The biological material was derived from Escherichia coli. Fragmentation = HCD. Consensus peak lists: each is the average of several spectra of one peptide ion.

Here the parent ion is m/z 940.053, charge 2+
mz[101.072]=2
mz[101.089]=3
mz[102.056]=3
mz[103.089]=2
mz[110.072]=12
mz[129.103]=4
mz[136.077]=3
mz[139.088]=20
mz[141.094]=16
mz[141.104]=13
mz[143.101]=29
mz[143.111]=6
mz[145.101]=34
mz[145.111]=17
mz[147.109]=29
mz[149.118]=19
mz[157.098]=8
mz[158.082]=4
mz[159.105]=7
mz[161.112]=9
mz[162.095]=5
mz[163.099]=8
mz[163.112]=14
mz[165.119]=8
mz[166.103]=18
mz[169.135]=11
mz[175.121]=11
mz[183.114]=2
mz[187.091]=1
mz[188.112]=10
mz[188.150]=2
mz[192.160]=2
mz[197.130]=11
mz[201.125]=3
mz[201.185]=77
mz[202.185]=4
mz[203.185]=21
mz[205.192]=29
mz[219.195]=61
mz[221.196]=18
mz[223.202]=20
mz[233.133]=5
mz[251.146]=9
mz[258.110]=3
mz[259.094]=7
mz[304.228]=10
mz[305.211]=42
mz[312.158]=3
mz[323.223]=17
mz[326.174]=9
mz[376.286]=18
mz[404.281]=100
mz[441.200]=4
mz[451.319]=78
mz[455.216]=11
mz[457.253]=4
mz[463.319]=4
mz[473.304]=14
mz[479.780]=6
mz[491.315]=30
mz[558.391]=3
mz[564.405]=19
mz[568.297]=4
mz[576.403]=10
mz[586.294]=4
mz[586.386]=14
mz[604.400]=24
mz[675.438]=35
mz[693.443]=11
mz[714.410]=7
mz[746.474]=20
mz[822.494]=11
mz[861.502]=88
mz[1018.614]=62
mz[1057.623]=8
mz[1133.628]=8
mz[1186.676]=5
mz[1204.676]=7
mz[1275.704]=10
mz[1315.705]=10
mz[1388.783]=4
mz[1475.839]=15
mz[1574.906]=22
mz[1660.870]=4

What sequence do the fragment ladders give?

At charge 2+, a precursor m/z of 940.053 gives a neutral mass of 1878.091 Da.

y series, reading in from the C-terminus, initial value water plus a proton (19.018):
y1 451.319: +432.301 = K(+304.21)
y2 564.405: +113.086 = L/I
y3 693.443: +129.038 = E
y4 822.494: +129.051 = E
y6 1018.614: +196.120 = possibly P + V
y7 1133.628: +115.014 = D
y8 1204.676: +71.048 = A
y9 1275.704: +71.028 = A
y10 1388.783: +113.079 = L/I
Step from the final y ion to the whole peptide (MH+): 490.32 = possibly S + V, after taking off the terminal +304.21

Reading from the N-terminal end, the b series starts at a proton (1.007):
b1 404.281: +403.274 = V with the terminal +304.21
b2 491.315: +87.034 = S
b3 604.400: +113.085 = L/I
b4 675.438: +71.038 = A
b5 746.474: +71.036 = A
b6 861.502: +115.028 = D
b8 1057.623: +196.121 = possibly P + V
b9 1186.676: +129.053 = E
b10 1315.705: +129.029 = E
Delta (MH+ - H2O - last b): 545.38 = possibly K(+304.21) + L/I

Putting the steps together: [+304.2054]-VSLAAD{196.121}EELK[+304.2054]. This is not a full sequence. Any L could be I.

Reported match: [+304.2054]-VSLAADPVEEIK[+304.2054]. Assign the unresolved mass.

196.121 = PV (calculated 196.121)
Its calculated mass is 1878.092 Da, and the precursor gives 1878.091.

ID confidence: near certain
Fragment annotation:
| m/z | ion |
|---|---|
| 404.28 | b1 |
| 861.50 | b6 |
| 451.32 | y1 |
| 1018.61 | y6 |
| 305.21 | tag ion |
| 675.44 | b4 |
| 491.32 | b2 |
| 604.40 | b3 |
| 746.47 | b5 |
| 564.41 | y2 |
| 376.29 | a1 |
| 1475.84 | y11 |
| 473.30 | b2-H2O |
| 586.39 | b3-H2O |
| 455.22 | internal PVEE |
| 197.13 | internal PV |
| 693.44 | y3 |
| 822.49 | y4 |
| 169.14 | internal PV-CO |
| 1275.70 | y9 |
| 576.40 | a3 |
| 1315.71 | b10 |
| 326.17 | internal PVE |
| 1057.62 | b8 |
| 1133.63 | y7 |
| 259.09 | internal EE |
| 1204.68 | y8 |
| 1186.68 | b9 |
| 568.30 | internal PVEEI |
| 441.20 | internal DPVE |
| 463.32 | a2 |
| 1388.78 | y10 |
| 102.06 | Imm-E |
| 312.16 | internal DPV |
| 201.13 | internal SL |
| 258.11 | internal AAD |
| 183.11 | internal SL-H2O |